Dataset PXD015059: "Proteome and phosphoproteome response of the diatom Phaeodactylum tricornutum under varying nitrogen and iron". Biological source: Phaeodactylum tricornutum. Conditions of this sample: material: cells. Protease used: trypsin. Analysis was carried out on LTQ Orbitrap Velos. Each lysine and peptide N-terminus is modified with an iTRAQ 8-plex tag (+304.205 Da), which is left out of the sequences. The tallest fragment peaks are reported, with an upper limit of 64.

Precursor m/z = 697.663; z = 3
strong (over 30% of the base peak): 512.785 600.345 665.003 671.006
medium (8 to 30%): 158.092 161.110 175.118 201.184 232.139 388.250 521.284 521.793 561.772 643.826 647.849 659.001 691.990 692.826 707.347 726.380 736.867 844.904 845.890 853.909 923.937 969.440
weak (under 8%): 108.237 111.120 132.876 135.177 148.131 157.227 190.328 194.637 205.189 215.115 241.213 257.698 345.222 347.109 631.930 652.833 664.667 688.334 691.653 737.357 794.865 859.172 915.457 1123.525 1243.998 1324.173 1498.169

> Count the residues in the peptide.
Length: 17 residues.

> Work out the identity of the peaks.
- 175.12: y(1)
- 232.14: y(2)
- 345.22: y(3)
- 600.35: y(6)
- 561.77: y(11)++
- 521.28: b(2)
- 707.35: b(4)
- 969.44: b(6)
- 158.09: y(1)-NH3
- 215.12: y(2)-NH3
- 726.38: y(8)-H3PO4
- 512.79: y(11)-H3PO4++
- 643.83: y(13)-H3PO4++
- 736.87: y(15)-H3PO4++
- 665.00: precursor-H3PO4+++
- 691.65: precursor-H2O+++
- 691.99: precursor-NH3+++

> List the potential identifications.
1) TDADFDAARGS(ph)PSALGR 99%

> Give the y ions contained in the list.
y1, y2, y3, y6 and y11.

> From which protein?
Nuclear pore complex protein Nup160 (PHATRDRAFT_49307, B7GA60), residues 45 to 61.

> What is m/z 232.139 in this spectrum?
The peak at m/z 232.139 belongs to y(2), i.e. the last 2 residues (GR), charge 1+.

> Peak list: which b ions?
b2, b4 and b6.